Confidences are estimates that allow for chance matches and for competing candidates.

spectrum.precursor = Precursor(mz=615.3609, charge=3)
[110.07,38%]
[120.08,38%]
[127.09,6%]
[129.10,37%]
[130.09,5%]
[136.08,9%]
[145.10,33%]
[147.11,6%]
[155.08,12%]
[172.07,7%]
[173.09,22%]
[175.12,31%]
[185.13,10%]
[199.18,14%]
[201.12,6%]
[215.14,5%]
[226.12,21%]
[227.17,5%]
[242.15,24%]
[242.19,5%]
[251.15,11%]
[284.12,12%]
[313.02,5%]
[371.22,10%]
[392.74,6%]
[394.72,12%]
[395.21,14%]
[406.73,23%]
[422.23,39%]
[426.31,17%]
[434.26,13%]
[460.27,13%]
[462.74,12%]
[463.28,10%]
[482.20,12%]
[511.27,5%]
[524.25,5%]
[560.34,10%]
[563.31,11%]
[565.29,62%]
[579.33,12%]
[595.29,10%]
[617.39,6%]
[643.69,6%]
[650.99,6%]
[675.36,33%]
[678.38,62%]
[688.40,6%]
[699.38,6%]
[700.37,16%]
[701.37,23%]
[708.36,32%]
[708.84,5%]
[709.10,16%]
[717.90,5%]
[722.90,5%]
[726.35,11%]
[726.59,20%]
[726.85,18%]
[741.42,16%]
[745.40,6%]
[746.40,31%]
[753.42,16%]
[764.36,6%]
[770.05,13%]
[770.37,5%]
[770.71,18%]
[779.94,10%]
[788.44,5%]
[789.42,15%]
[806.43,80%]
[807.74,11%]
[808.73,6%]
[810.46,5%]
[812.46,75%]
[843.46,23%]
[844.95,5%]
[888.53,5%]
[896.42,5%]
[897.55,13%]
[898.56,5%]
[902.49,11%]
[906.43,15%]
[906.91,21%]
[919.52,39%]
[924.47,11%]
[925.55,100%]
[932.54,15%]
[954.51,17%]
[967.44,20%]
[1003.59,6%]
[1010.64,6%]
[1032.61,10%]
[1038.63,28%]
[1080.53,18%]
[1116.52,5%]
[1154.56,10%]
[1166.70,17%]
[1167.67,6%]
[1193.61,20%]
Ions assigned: 175.12 y1 +R, 434.26 y3 +KM, 565.29 y4 +M, 678.38 y5 +I, 806.43 y6 +Q, 919.52 y7 +I, 460.27 y7++, 1032.61 y8 +I, 227.17 b2 +IL, 741.42 b6, 371.22 b6++, 812.46 b7 +A, 406.73 b7++, 925.55 b8 +I, 463.28 b8++, 1038.63 b9 +I, 1166.70 b10 +Q, 789.42 y6-NH3, 395.21 y6-NH3++, 902.49 y7-NH3, 199.18 a2, 897.55 a8, 1010.64 a9
Suggested sequence: ILRTQEAIIQIMKMR
Reliability: 90%
Molecular formula: C80H146N24O21S2
Bonds covered: 9 of 14
Taxon: Homo sapiens

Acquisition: Taxon: Homo sapiens. Digestion was done with trypsin. Peptide fragmentation: HCD.